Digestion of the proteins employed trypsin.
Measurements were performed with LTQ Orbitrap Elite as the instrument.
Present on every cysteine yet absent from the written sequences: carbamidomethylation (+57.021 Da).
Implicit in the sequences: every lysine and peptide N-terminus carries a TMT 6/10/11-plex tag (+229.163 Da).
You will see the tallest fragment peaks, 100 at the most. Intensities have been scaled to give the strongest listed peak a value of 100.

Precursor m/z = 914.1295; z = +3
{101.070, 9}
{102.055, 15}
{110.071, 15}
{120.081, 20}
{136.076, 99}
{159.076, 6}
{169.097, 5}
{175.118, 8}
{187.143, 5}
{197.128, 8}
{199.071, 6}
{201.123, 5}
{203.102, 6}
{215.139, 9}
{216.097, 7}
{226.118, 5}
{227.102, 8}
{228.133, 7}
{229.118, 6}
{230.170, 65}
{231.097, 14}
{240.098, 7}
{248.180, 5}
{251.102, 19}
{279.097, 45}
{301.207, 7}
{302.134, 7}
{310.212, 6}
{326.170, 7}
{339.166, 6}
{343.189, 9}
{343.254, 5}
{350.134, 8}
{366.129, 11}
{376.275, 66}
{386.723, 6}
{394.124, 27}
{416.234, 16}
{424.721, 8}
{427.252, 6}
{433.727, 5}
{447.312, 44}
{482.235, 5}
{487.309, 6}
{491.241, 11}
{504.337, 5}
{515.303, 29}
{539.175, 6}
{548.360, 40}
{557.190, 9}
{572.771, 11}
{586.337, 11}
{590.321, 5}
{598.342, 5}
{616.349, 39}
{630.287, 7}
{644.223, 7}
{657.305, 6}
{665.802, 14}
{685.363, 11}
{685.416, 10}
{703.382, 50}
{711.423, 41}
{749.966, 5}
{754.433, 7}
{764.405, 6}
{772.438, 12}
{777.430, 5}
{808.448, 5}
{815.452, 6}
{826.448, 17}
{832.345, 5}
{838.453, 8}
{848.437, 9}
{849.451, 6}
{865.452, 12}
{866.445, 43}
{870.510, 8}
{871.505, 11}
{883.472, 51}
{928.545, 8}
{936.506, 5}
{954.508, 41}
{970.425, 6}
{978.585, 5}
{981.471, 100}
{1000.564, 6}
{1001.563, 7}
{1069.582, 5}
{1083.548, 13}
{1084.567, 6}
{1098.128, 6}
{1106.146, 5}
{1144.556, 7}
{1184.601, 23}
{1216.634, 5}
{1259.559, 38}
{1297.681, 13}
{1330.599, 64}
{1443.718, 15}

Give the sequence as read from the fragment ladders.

The precursor at m/z 914.1295 with charge 3+ has a neutral mass of 2739.367 Da.

y series, read from the C-terminus, beginning at water plus a proton (19.018):
y1 376.275: +357.257 = K(+229.16)
y2 447.312: +71.037 = A
y3 548.360: +101.048 = T
y4 711.423: +163.063 = Y
y5 826.448: +115.025 = D
y6 883.472: +57.024 = G
y7 954.508: +71.036 = A
y8 1083.548: +129.040 = E
y9 1184.601: +101.053 = T
y10 1297.681: +113.080 = L/I
Gap between the last y ion and the whole peptide (MH+): 1442.69 = a gap, left open

b series, reading in from the N-terminus, initial value a proton (1.007):
b1 301.207: +300.200 = A with the terminal +229.16
b2 416.234: +115.027 = D
b3 515.303: +99.069 = V
b4 616.349: +101.046 = T
b5 703.382: +87.033 = S
b6 866.445: +163.063 = Y
b7 981.471: +115.026 = D
b9 1259.559: +278.088 = a gap that may be D + Y, or M + M(+15.99) (this step gives no order)
b10 1330.599: +71.040 = A

Given the precursor mass, the b ion at 1330.599 and the y ion at 1297.681 break bonds that are 113.10 apart: L/I

Together the steps give ADVTSYD[278.088 Da]ALLTEAGDYTAK, with each open stretch written as its mass. I and L are not distinguished.

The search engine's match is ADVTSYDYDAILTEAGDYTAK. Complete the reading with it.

278.088: YD, 278.090 by calculation
The peptide's calculated mass is 2739.353 Da.

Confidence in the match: very strong
Peak assignments: imm E (102.055), imm Y (136.076), LT-CO internal (187.143), LT-H2O internal (197.128), VT internal (201.123), TE-CO internal (203.102), LT internal (215.139), cleaved tag (230.170), TE internal (231.097), SY internal (251.102), YD internal (279.097), b1 (301.207), TEA internal (302.134), YDA internal (350.134), SYD internal (366.129), y1 (376.275), DYD internal (394.124), b2 (416.234), y6-NH3 2+ (433.727), y2 (447.312), a3 (487.309), b3 (515.303), y3 (548.360), YDYD internal (557.190), b4-H2O (598.342), b4 (616.349), b5 (703.382), y4 (711.423), y5 (826.448), a6 (838.453), b6-H2O (848.437), b6 (866.445), y6 (883.472), y7-H2O (936.506), y7 (954.508), b7 (981.471), y8 (1083.548), y9 (1184.601), b9 (1259.559), y10 (1297.681), b10 (1330.599)